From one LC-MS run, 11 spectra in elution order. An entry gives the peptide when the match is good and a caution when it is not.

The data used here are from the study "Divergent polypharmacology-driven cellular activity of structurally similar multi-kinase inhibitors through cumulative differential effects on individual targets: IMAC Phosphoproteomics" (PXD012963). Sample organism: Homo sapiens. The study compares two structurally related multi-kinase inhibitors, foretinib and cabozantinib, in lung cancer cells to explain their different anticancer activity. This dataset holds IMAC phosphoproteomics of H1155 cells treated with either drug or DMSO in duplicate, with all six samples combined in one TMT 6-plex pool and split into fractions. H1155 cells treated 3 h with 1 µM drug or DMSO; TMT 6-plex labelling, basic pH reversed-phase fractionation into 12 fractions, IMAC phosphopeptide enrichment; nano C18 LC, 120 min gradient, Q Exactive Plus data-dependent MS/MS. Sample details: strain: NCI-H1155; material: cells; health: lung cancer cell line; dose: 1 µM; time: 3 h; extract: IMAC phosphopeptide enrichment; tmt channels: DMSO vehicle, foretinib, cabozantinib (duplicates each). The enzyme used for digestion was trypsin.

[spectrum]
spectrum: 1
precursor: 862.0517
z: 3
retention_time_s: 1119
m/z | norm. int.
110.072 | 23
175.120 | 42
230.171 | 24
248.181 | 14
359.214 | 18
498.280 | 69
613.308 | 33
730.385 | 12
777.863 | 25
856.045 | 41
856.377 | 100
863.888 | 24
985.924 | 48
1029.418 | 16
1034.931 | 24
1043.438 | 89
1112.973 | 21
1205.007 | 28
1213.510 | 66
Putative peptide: (tmt)-ELEEC(cam)QRNHEGDEDDSHVR at M+1 90%
Theoretical neutral mass: 2582.1255 Da | Backbone bonds with an ion: 7 of 18 | From protein: E3 ubiquitin-protein ligase CHIP (STUB1, Q9UNE7) | Protein's organism: Homo sapiens
Fragment annotation: 175.12 -> y1+, 498.28 -> y4+, 613.31 -> y5+, 1029.42 -> y9+, 1112.97 -> y18++, 359.21 -> b1+, 730.39 -> b4+, 777.86 -> b10++, 863.89 -> b12++, 985.92 -> b14++, 1043.44 -> b15++, 1205.01 -> b18++, 1034.93 -> b15-NH3++, 856.05 -> precursor-NH3+++, 110.07 -> imm(H), 230.17 -> whole tag, 856.38 -> precursor-NH3+++ iso1

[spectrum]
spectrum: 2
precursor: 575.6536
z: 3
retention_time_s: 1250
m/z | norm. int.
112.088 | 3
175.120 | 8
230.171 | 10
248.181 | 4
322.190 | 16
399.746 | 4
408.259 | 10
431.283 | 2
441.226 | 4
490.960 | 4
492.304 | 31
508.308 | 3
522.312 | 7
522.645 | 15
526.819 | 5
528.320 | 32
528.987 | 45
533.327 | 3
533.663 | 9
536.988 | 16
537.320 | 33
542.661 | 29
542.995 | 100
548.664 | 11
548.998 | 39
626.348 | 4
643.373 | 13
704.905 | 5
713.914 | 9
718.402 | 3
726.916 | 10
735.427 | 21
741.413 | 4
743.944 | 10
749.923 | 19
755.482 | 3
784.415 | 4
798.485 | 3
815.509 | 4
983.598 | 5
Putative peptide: (tmt)-SRTS(ph)PAPWK(tmt)R at M+1 45%; else (tmt)-S(ph)RTSPAPWK(tmt)R at M+1 5%
These differ only in where the modification sits.
Fragment annotation (top candidate): 175.12 -> y1+, 815.51 -> y4+, 408.26 -> y4++, 983.60 -> y6+, 492.30 -> y6++, 798.49 -> y4-NH3+, 399.75 -> y4-NH3++, 526.82 -> y7-H3PO4++, 643.37 -> b4-H3PO4+, 322.19 -> b4-H3PO4++, 542.66 -> precursor-H3PO4+++, 112.09 -> imm(R-NH3), 230.17 -> whole tag, 543.00 -> precursor-H3PO4+++ iso1

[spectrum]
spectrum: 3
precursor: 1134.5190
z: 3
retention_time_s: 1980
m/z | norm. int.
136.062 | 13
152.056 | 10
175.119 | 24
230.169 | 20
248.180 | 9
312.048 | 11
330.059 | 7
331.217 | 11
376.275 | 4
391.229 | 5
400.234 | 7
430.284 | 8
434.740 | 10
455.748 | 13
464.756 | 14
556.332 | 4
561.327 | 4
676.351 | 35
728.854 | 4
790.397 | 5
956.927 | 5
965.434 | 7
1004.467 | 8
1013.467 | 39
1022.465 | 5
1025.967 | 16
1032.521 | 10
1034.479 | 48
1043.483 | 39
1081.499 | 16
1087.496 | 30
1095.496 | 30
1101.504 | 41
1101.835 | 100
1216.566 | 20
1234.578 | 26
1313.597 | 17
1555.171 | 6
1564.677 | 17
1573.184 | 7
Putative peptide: (tmt)-TVMDGGLESDGPNMT(ph)ENGLEDESRPQRR at M+2 45%; else (tmt)-TVMDGGLESDGPNMTENGLEDES(ph)RPQRR at M+2 40%; else (tmt)-TVMDGGLES(ph)DGPNMTENGLEDESRPQRR at M+2 5%
These differ only in where the modification sits.
From protein: RNA-binding protein FXR2 (FXR2, P51116) | Protein's organism: Homo sapiens
Fragment annotation (top candidate): 175.12 -> y1+, 556.33 -> y4+, 400.23 -> y6++, 464.76 -> y7++, 331.22 -> b1+, 430.28 -> b2+, 561.33 -> b3+, 676.35 -> b4+, 790.40 -> b6+, 1032.52 -> b8+, 1234.58 -> b10+, 391.23 -> y6-H2O++, 455.75 -> y7-H2O++, 1034.48 -> y18-H3PO4++, 1313.60 -> y24-H3PO4++, 1216.57 -> b10-H2O+, 230.17 -> whole tag

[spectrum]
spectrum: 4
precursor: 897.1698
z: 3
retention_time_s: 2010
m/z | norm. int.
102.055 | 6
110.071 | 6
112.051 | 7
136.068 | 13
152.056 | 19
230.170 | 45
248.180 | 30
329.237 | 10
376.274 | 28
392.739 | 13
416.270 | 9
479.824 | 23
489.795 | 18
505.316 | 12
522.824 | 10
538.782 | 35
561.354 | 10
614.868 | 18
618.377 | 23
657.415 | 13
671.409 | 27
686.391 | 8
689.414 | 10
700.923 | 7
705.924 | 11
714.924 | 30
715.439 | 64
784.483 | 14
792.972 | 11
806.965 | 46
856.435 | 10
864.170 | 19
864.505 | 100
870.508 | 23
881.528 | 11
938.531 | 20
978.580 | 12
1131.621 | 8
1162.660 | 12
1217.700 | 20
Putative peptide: (tmt)-VSPSK(tmt)SPSLSPSPPS(ph)PLEK(tmt) at M+1 99%
Theoretical neutral mass: 2687.4755 Da | Backbone bonds with an ion: 9 of 18 | From protein: Microtubule-associated protein 1B (MAP1B, P46821) | Protein's organism: Homo sapiens
Fragment annotation: 376.27 -> y1+, 505.32 -> y2+, 538.78 -> y7++, 329.24 -> b1+, 416.27 -> b2+, 522.82 -> b6++, 614.87 -> b8++, 671.41 -> b9++, 714.92 -> b10++, 806.97 -> b12++, 392.74 -> y5-H3PO4++, 881.53 -> y6-H3PO4+, 978.58 -> y7-H3PO4+, 489.80 -> y7-H3PO4++, 1162.66 -> y9-H3PO4+, 705.92 -> b10-H2O++, 938.53 -> b15-H3PO4++, 864.17 -> precursor-H3PO4+++, 102.06 -> imm(E), 230.17 -> whole tag, 864.51 -> precursor-H3PO4+++ iso1

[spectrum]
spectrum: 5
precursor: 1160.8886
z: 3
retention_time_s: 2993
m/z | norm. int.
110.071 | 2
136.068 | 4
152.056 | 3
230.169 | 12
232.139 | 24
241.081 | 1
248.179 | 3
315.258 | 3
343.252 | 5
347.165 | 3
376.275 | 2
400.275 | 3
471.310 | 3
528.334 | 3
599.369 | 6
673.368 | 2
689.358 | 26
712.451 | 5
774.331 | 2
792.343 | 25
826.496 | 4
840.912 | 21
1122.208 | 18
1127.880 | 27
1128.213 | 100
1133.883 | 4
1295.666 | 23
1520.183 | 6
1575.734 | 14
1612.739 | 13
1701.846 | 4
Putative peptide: (tmt)-LGAGALNAGS(ph)YASLEDTSDK(tmt)LDGTASEDGR at M+1 45%; else (tmt)-LGAGALNAGSYAS(ph)LEDTSDK(tmt)LDGTASEDGR at M+1 35%
These differ only in where the modification sits.
From protein: CLIP-associating protein 2 (CLASP2, O75122) | Protein's organism: Homo sapiens
Fragment annotation (top candidate): 232.14 -> y2+, 347.17 -> y3+, 792.34 -> y8+, 689.36 -> y11++, 840.91 -> y14++, 343.25 -> b1+, 400.28 -> b2+, 471.31 -> b3+, 528.33 -> b4+, 599.37 -> b5+, 712.45 -> b6+, 826.50 -> b7+, 774.33 -> y8-H2O+, 1701.85 -> b16-H3PO4+, 1295.67 -> b22-H3PO4++, 315.26 -> a1+, 230.17 -> whole tag

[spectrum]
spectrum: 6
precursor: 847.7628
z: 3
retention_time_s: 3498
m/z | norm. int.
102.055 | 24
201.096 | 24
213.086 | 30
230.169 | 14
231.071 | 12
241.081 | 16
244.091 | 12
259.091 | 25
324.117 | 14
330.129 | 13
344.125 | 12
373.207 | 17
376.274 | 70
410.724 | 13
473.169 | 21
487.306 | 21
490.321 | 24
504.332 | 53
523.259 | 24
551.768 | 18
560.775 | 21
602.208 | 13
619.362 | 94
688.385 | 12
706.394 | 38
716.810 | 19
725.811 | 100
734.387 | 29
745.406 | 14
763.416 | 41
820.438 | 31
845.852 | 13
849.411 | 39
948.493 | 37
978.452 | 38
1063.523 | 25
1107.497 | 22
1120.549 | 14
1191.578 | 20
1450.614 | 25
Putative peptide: (tmt)-ELIC(cam)GAC(cam)SDVSRAQMC(cam)PK(tmt) at M+1 40%
Fragment annotation: 376.27 -> y1+, 978.45 -> y15++, 745.41 -> b4+, 1120.55 -> b8+, 102.06 -> imm(E), 230.17 -> whole tag

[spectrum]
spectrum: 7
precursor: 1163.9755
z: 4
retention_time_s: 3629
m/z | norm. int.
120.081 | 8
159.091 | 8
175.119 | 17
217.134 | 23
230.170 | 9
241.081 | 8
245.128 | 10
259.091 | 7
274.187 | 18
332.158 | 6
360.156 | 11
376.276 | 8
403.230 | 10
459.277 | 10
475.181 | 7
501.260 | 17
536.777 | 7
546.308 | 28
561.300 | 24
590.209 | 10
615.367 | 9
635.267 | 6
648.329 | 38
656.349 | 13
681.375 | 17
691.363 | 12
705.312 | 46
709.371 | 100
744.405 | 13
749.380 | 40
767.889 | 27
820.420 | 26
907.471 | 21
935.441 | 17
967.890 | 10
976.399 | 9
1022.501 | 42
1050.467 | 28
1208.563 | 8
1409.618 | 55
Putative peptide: (tmt)-TQSYPTDWS(ph)DDESNNPFSSTDANGDSNPFDDDATSGTEVR at M+2 20%; else (tmt)-TQSYPTDWSDDES(ph)NNPFSSTDANGDSNPFDDDATSGTEVR at M+2 15%; else (tmt)-TQSYPTDWSDDESNNPFS(ph)STDANGDSNPFDDDATSGTEVR at M+2 15%; else (tmt)-TQSYPTDWSDDESNNPFSS(ph)TDANGDSNPFDDDATSGTEVR at M+2 15%
These differ only in where the modification sits.
Fragment annotation (top candidate): 175.12 -> y1+, 274.19 -> y2+, 403.23 -> y3+, 561.30 -> y5+, 648.33 -> y6+, 749.38 -> y7+, 820.42 -> y8+, 935.44 -> y9+, 1050.47 -> y10+, 1409.62 -> y13+, 705.31 -> y13++, 459.28 -> b2+, 546.31 -> b3+, 709.37 -> b4+, 907.47 -> b6+, 1022.50 -> b7+, 691.36 -> b4-H2O+, 681.38 -> a4+, 217.13 -> int(PF-CO), 245.13 -> int(PF), 332.16 -> int(PFS), 360.16 -> int(PFD), 475.18 -> int(PFDD), 590.21 -> int(PFDDD), 635.27 -> int(PFSSTD), 120.08 -> imm(F), 159.09 -> imm(W), 230.17 -> whole tag

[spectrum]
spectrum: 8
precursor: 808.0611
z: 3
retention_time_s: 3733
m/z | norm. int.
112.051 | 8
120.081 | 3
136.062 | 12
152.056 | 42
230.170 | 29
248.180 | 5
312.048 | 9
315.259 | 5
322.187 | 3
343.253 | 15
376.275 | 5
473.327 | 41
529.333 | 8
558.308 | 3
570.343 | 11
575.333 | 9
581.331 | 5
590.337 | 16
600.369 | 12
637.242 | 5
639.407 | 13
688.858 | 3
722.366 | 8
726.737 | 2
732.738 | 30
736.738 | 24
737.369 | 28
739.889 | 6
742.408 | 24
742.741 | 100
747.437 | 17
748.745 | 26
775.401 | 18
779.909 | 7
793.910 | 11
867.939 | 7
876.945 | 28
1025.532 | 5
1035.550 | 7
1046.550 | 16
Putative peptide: (tmt)-LWAFPSDS(ph)SRDLPS(ph)PK(tmt) at M+1 45%; else (tmt)-LWAFPSDSS(ph)RDLPS(ph)PK(tmt) at M+1 45%; else (tmt)-LWAFPS(ph)DSSRDLPS(ph)PK(tmt) at M+1 5%
These differ only in where the modification sits.
From protein: HMG box transcription factor BBX (BBX, Q8WY36) | Protein's organism: Homo sapiens
Fragment annotation (top candidate): 376.28 -> y1+, 473.33 -> y2+, 343.25 -> b1+, 529.33 -> b2+, 600.37 -> b3+, 747.44 -> b4+, 1046.55 -> b7+, 639.41 -> y4-H3PO4+, 793.91 -> b12-H3PO4++, 315.26 -> a1+, 120.08 -> imm(F), 230.17 -> whole tag

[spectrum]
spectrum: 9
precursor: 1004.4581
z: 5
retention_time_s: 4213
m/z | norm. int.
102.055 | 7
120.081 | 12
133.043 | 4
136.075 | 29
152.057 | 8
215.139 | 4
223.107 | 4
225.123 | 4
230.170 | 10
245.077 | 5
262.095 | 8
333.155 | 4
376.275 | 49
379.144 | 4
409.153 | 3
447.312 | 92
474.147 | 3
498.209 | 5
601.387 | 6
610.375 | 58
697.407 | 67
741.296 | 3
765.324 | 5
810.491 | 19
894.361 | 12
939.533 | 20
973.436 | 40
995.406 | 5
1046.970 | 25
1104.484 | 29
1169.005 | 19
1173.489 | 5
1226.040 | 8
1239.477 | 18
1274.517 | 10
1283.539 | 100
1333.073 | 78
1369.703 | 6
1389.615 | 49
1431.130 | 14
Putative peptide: (tmt)-TC(cam)NC(cam)ETEDYGEK(tmt)FDENDVITC(cam)FANFESDEVELSYAK(tmt) at M+2 75%; else (tmt)-TC(cam)NC(cam)ETEDYGEK(tmt)FDENDVITC(cam)FAN(deam)FESDEVELSYAK(tmt) at M+1 25%
Deamidation and a 13C precursor both add about 1 Da.
From protein: Heterogeneous nuclear ribonucleoprotein U (HNRNPU, Q00839) | Protein's organism: Homo sapiens
Fragment annotation (top candidate): 376.28 -> y1+, 447.31 -> y2+, 610.38 -> y3+, 697.41 -> y4+, 810.49 -> y5+, 939.53 -> y6+, 1369.70 -> y10+, 765.32 -> b4+, 894.36 -> b5+, 995.41 -> b6+, 1239.48 -> b8+, 973.44 -> b12++, 1046.97 -> b13++, 1104.48 -> b14++, 1169.01 -> b15++, 1283.54 -> b17++, 1333.07 -> b18++, 1389.62 -> b19++, 1431.13 -> b20-H2O++, 215.14 -> int(IT), 245.08 -> int(ED), 333.16 -> int(FAN), 379.14 -> int(C(cam)FA), 409.15 -> int(TC(cam)F), 474.15 -> int(DEND), 102.06 -> imm(E), 120.08 -> imm(F), 133.04 -> imm(C(cam)), 136.08 -> imm(Y), 230.17 -> whole tag

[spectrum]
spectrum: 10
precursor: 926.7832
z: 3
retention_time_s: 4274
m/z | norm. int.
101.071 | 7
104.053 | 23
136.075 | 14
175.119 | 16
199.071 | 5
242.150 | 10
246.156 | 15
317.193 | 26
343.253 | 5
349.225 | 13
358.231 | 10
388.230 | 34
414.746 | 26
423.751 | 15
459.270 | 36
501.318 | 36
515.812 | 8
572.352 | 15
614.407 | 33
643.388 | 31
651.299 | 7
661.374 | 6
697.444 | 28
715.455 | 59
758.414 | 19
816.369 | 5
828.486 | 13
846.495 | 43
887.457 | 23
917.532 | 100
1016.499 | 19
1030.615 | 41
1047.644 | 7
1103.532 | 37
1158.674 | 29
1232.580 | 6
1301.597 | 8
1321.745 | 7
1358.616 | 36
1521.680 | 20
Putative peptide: (tmt)-LSAITMALQYGS(ph)ESEEDAALAAAR at M+1 98%
Theoretical neutral mass: 2776.3193 Da | Backbone bonds with an ion: 20 of 23 | From protein: Protein polybromo-1 (PBRM1, Q86U86) | Protein's organism: Homo sapiens
Fragment annotation: 175.12 -> y1+, 246.16 -> y2+, 317.19 -> y3+, 388.23 -> y4+, 572.35 -> y6+, 643.39 -> y7+, 758.41 -> y8+, 887.46 -> y9+, 1016.50 -> y10+, 1103.53 -> y11+, 1232.58 -> y12+, 343.25 -> b1+, 501.32 -> b3+, 614.41 -> b4+, 715.46 -> b5+, 846.50 -> b6+, 917.53 -> b7+, 1030.62 -> b8+, 1158.67 -> b9+, 1321.75 -> b10+, 1301.60 -> y13-H3PO4+, 651.30 -> y13-H3PO4++, 1358.62 -> y14-H3PO4+, 1521.68 -> y15-H3PO4+, 697.44 -> b5-H2O+, 828.49 -> b6-H2O+, 242.15 -> int(LQ), 101.07 -> imm(Q), 104.05 -> imm(M), 136.08 -> imm(Y)

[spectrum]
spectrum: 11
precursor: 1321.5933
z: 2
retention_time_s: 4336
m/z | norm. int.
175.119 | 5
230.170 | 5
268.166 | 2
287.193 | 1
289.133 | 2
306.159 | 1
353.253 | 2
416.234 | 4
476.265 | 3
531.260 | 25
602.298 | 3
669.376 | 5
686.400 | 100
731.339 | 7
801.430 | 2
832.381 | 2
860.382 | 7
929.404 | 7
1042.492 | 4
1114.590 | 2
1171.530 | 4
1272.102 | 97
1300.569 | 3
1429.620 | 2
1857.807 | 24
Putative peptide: (tmt)-GEDAEES(ph)LEEEEALDPLGIMR at M+1 99%
Theoretical neutral mass: 2640.1717 Da | Backbone bonds with an ion: 12 of 20 | From protein: HCLS1-binding protein 3 (HS1BP3, Q53T59) | Protein's organism: Homo sapiens
Fragment annotation: 175.12 -> y1+, 306.16 -> y2+, 476.27 -> y4+, 686.40 -> y6+, 801.43 -> y7+, 1114.59 -> y10+, 287.19 -> b1+, 416.23 -> b2+, 531.26 -> b3+, 602.30 -> b4+, 731.34 -> b5+, 860.38 -> b6+, 289.13 -> y2-NH3+, 669.38 -> y6-NH3+, 929.40 -> b7-H3PO4+, 1042.49 -> b8-H3PO4+, 1171.53 -> b9-H3PO4+, 1300.57 -> b10-H3PO4+, 1429.62 -> b11-H3PO4+, 1857.81 -> b15-H3PO4+, 1272.10 -> precursor-H3PO4++, 268.17 -> int(PLG), 230.17 -> whole tag